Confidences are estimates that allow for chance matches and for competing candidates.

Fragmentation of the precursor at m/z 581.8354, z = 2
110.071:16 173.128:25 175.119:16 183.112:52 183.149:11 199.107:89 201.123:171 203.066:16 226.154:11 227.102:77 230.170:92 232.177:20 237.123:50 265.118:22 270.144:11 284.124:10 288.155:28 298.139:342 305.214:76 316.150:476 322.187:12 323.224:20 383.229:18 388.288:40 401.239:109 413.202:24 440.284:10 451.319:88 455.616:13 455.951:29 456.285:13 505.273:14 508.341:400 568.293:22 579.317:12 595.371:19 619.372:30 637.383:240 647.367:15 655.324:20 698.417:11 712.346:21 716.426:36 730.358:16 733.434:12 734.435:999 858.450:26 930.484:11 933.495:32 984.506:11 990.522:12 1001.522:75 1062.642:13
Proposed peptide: LSDIPEGK(tmtpro)
Confidence in the match: firm, 99%
Chemical formula: C45[13C]7H88N10[15N]2O17
Theoretical neutral mass: 1161.6566 Da
Matched intensity: 80%
Backbone bonds with an ion: 6 of 7
Protein's organism: Mus musculus
Residues whose order the peaks leave open: L1-S2
Labelled peaks:
110.071 16 unknown
173.128 25 a(2)
175.119 16 unknown
183.112 52 b(2)-18
183.149 11 unknown
199.107 89 internal PE-28
201.123 171 b(2)
203.066 16 internal SD
226.154 11 unknown
227.102 77 internal PE
230.170 92 unknown
232.177 20 unknown
237.123 50 unknown
265.118 22 unknown
270.144 11 unknown
284.124 10 internal PEG
288.155 28 a(3)
298.139 342 b(3)-18
305.214 76 intact tag
316.150 476 b(3)
322.187 12 unknown
323.224 20 unknown
383.229 18 unknown
388.288 40 unknown
401.239 109 unknown
413.202 24 internal SDIP
440.284 10 unknown
451.319 88 y(1)
455.616 13 unknown
455.951 29 unknown
456.285 13 unknown
505.273 14 unknown
508.341 400 y(2)
568.293 22 unknown
579.317 12 unknown
595.371 19 unknown
619.372 30 y(3)-18
637.383 240 y(3)
647.367 15 unknown
655.324 20 b(6)
698.417 11 unknown
712.346 21 b(7)
716.426 36 y(4)-18
730.358 16 unknown
733.434 12 unknown
734.435 999 y(4)
858.450 26 unknown
930.484 11 unknown
933.495 32 unknown
984.506 11 unknown
990.522 12 unknown
1001.522 75 unknown
1062.642 13 unknown

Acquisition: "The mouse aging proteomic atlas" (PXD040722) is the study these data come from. In terms of species, the sample is from Mus musculus. The sample: strain: C57BL/6J; genotype: wild type; mixed in run: ages 6, 15, 24 and 30 months. The sample was digested using trypsin. Instrument used: Orbitrap Fusion Lumos.